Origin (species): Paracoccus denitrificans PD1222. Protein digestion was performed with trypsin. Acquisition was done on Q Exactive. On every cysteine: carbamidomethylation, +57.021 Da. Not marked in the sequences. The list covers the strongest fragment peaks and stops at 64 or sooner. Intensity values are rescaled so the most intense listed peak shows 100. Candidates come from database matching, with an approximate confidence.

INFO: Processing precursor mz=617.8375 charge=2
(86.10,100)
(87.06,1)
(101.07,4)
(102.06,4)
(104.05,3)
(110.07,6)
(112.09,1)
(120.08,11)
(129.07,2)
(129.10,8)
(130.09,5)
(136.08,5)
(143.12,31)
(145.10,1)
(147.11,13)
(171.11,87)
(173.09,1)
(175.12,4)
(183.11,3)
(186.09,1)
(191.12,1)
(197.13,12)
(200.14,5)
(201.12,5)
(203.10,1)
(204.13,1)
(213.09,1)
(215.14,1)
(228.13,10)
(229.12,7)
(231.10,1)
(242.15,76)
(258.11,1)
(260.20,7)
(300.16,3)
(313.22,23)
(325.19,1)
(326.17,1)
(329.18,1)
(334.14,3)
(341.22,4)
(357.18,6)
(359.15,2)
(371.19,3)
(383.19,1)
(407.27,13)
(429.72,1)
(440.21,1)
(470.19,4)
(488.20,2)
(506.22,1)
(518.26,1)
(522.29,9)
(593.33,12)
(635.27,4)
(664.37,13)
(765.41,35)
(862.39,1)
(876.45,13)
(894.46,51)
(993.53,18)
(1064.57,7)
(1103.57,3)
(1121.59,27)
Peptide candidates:
- IGAVETAADFLK (very strong)
Chemical formula: C56H91N13O18
Calculated monoisotopic mass: 1233.6605 Da
Error: -0.0 ppm
Share of listed intensity explained: 90%
Bonds covered: 11 of 11
Observed mass: 1233.660 Da
Annotated peaks: 86.10 (L/I immonium) | 101.07 (int GA-CO) | 102.06 (E immonium) | 120.08 (F immonium) | 129.07 (int GA) | 129.10 (y1-H2O) | 130.09 (y1-NH3) | 143.12 (a2) | 145.10 (int TA-CO) | 147.11 (y1) | 171.11 (b2) | 173.09 (int TA) | 201.12 (int VE-CO) | 203.10 (int ET-CO) | 213.09 (int ET-H2O) | 228.13 (int GAV) | 229.12 (int VE) | 231.10 (int ET) | 242.15 (b3) | 258.11 (int AAD) | 260.20 (y2) | 300.16 (int AVE) | 313.22 (a4) | 334.14 (int ADF) | 341.22 (b4) | 357.18 (int GAVE) | 359.15 (int TAAD) | 407.27 (y3) | 522.29 (y4) | 593.33 (y5) | 664.37 (y6) | 765.41 (y7) | 876.45 (y8-H2O) | 894.46 (y8) | 993.53 (y9) | 1064.57 (y10) | 1103.57 (y11-H2O) | 1121.59 (y11)